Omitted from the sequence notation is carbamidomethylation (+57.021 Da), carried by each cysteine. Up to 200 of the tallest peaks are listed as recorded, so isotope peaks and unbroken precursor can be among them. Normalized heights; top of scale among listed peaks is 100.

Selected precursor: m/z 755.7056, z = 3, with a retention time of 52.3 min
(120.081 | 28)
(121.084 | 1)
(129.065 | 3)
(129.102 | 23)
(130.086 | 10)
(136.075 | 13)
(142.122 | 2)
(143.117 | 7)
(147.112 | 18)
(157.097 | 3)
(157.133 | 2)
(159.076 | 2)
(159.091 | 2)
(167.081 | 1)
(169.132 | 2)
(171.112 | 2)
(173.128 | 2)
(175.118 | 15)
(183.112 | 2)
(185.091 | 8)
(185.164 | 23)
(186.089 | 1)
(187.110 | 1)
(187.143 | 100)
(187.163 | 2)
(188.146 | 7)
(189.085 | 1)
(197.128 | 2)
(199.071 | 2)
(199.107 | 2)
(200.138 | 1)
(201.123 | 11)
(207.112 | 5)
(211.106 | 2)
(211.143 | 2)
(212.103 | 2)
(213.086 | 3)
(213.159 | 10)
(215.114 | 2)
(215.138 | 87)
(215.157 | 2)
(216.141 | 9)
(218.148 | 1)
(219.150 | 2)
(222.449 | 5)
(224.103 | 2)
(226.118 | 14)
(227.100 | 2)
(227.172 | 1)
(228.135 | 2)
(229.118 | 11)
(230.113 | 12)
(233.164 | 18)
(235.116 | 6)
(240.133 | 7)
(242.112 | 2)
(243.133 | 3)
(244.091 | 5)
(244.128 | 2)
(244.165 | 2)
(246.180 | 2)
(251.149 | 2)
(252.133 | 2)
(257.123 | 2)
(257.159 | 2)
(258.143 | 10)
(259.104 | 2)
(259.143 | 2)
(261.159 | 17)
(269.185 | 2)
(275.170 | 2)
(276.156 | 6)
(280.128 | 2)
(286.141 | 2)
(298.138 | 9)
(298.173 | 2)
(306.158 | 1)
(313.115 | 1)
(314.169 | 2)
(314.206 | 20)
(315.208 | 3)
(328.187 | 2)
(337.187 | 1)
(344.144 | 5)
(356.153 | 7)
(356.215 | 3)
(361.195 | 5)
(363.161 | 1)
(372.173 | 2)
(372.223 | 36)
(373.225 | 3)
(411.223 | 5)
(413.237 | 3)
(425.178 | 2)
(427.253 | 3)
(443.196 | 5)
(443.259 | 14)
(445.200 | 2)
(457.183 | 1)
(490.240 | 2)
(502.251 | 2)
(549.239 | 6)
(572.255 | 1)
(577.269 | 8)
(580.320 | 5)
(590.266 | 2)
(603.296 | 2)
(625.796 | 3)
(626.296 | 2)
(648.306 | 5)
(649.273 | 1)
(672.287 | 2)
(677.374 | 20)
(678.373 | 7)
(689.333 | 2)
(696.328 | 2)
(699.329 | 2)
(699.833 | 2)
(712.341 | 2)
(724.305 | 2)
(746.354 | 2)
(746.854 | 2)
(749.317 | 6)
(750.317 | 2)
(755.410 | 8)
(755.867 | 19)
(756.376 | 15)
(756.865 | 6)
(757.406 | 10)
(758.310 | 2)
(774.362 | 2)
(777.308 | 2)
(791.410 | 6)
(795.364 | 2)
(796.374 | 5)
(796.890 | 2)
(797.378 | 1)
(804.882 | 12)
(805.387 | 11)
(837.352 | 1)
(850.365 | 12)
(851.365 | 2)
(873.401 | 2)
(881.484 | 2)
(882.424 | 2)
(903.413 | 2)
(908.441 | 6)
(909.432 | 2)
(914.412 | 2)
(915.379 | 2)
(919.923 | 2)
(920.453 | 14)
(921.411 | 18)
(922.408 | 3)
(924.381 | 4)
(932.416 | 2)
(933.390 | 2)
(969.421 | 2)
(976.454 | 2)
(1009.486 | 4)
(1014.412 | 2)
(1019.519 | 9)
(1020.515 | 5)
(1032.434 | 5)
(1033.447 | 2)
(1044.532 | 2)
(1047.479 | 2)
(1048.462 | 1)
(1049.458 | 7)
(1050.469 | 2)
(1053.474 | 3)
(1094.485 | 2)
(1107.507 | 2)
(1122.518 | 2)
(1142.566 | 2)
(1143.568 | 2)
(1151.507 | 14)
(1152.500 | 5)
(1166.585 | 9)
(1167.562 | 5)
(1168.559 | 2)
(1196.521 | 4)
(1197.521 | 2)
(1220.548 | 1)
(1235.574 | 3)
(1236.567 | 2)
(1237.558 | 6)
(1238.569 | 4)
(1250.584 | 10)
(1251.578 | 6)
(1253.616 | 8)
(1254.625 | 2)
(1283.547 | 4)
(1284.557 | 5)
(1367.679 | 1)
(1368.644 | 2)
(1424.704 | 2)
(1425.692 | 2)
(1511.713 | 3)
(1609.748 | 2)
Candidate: TLVIDDPSGNSFVENPHAPQK - 99%
Formula: C99H153N27O34 | Monoisotopic mass: 2264.1073 Da | Precursor error: -5.4 ppm | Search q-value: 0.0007 | Protein: Zinc finger protein ZPR1 (Zpr1, Q62384) | Residues: 193-213 | Taxon: Mus musculus | Peptide ends: one end was not made by the enzyme | Order taken from the database: T1-L2
Marked peaks: imm F = 120.081, imm F isotope = 121.084, y1-H2O = 129.102, y1-NH3 = 130.086, y1 = 147.112, int PS-CO = 157.097, int PS-H2O = 167.081, int PS = 185.091, int LV-CO = 185.164, a2 = 187.143, a2 isotope = 188.146, b2-H2O = 197.128, int ID-CO = 201.123, int NP = 212.103, int DP = 213.086, int LV = 213.159, b2 = 215.138, b2 isotope = 216.141, int PSG-H2O = 224.103, int PQ = 226.118, int ID = 229.118, int PH = 235.116, int PSG = 242.112, int EN = 244.091, y2-H2O = 257.159, y2-NH3 = 258.143, int SGN = 259.104, y2 = 275.170, b3 = 314.206, b3 isotope = 315.208, int VID = 328.187, int IDD = 344.144, int PSGN = 356.153, y3 = 372.223, y3 isotope = 373.225, y4 = 443.259, y5 = 580.320, y6 = 677.374, y6 isotope = 678.373, y7 = 791.410, y15-NH3^2 = 796.374, y15^2 = 804.882, y15^2 isotope = 805.387, b17-NH3^2 = 903.413, y17^2 = 919.923, y8 = 920.453, y18^2 = 976.454, y9 = 1019.519, y9 isotope = 1020.515, y10 = 1166.585, y11 = 1253.616, y11 isotope = 1254.625, y12 = 1367.679, y13 = 1424.704, y14 = 1511.713

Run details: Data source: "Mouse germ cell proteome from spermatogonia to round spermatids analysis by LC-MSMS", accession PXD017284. The sample comes from Mus musculus. Experimental condition: material: male germ cells; fraction: fraction 1. Proteins were subjected to digestion with trypsin. Measured on Q Exactive HF (HCD).